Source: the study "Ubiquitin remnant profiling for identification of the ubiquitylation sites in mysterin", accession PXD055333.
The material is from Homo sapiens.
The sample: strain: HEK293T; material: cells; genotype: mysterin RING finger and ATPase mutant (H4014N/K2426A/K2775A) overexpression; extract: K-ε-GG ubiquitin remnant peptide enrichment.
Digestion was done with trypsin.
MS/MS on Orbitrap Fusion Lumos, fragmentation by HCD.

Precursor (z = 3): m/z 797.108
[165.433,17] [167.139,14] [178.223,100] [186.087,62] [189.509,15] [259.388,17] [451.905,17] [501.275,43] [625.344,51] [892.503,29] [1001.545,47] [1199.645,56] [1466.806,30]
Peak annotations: y8 at 1001.545, y8^2 at 501.275, y10 at 1199.645, y13 at 1466.806, b2 at 186.087, int PWK[GG]V at 625.344
Peptide matches: {"ANIPWK[GG]VPGLPTPIENM[Oxidation]ILR": "about even, 60%"}
Observed mass: 2388.302 Da